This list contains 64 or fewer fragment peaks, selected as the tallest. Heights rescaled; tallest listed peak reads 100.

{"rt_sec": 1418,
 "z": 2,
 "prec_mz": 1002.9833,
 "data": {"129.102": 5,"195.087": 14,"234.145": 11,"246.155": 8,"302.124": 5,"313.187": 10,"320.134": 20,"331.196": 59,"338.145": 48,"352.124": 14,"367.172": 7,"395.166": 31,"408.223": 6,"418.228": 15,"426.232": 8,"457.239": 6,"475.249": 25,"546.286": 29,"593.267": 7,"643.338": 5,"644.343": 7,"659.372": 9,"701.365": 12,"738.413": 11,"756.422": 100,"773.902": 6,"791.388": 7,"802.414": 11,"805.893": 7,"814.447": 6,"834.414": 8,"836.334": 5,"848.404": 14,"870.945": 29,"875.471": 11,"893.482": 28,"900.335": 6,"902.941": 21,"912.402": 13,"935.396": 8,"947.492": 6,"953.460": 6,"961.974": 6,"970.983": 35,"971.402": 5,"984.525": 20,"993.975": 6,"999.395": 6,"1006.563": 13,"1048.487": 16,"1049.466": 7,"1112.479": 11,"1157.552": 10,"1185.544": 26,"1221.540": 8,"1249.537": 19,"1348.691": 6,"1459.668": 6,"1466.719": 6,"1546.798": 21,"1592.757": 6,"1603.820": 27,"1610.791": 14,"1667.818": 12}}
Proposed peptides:
- AEHGPTC[+57.0215]M[+15.9949]VLHPLAGSPSK (confidence 99%)
Modifications: carbamidomethylation on C7 and oxidation on M8; Formula: C85H137N25O27S2; Precursor mass error: -1.8 ppm; Share of listed intensity explained: 82%; Bond coverage: 14 of 18; From protein: Steroidogenic acute regulatory protein, mitochondrial (STAR, P49675); Position in protein: 218-236; Measured neutral mass: 2003.952 Da
Fragment ions:
- y2, 234.145
- y3, 331.196
- y4, 418.228
- y5, 475.249
- y6, 546.286
- y7, 659.372
- y8, 756.422
- y9, 893.482
- y10, 1006.563
- y15, 1610.791
- y16, 1667.818
- y16²⁺, 834.414
- y17²⁺, 902.941
- b3, 338.145
- b4, 395.166
- b6, 593.267
- b8, 900.335
- b9, 999.395
- b10, 1112.479
- b11, 1249.537
- b13, 1459.668
- y1-H2O, 129.102
- y3-H2O, 313.187
- y5-H2O, 457.239
- y8-H2O, 738.413
- y9-H2O, 875.471
- y13-CH4SO, 1348.691
- y15-CH4SO, 1546.798
- y16-CH4SO, 1603.820
- y16-CH4SO²⁺, 802.414
- y17-CH4SO²⁺, 870.945
- b3-H2O, 320.134
- b8-CH4SO, 836.334
- b9-CH4SO, 935.396
- b10-CH4SO, 1048.487
- b11-CH4SO, 1185.544
- b14-CH4SO, 1466.719
- a4, 367.172
- a9, 971.402
- a11, 1221.540
- precursor-CH4SO²⁺, 970.983
- precursor-H2O²⁺, 993.975
- internal-HG, 195.087
- internal-PLAGS, 426.232

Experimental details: This one is from Homo sapiens. The sample: clinical group: histologically normal; time: fetal; material: testis; extract: basic reversed-phase peptide fractionation; method: basic reversed-phase fractionation, LTQ Orbitrap Elite; fraction: 29. Protein digestion was performed with trypsin. The experiment used HCD for fragmentation.